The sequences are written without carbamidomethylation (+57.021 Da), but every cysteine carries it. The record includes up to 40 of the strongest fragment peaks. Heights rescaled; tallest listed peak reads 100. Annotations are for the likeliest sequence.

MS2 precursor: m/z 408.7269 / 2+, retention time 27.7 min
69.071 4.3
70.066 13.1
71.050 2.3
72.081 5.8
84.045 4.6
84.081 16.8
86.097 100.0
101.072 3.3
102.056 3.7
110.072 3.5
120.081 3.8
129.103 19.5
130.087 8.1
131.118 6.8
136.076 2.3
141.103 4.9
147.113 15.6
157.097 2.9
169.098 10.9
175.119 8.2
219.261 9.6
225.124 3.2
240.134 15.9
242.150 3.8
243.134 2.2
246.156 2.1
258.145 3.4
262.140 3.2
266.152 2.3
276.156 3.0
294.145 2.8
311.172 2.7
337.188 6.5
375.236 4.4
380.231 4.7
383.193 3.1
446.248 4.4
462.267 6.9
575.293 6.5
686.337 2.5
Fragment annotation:
147.113	y1
276.156	y2
575.293	y5
242.150	b2
129.103	y1-H2O
130.087	y1-NH3
258.145	y2-H2O
686.337	y6-NH3
225.124	b2-NH3
243.134	internal LE
84.045	immonium E-H2O
84.081	immonium K-NH3
86.097	immonium L/I
101.072	immonium Q
102.056	immonium E
Suggested sequence: IQEGLEK
P(correct): 0.75

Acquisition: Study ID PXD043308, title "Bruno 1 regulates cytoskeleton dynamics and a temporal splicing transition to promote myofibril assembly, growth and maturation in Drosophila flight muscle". The analysed material came from Drosophila melanogaster. Recorded for this sample: material: flight muscle. Protein cleavage by trypsin. Spectra were acquired by HCD fragmentation; the instrument was Q Exactive HF.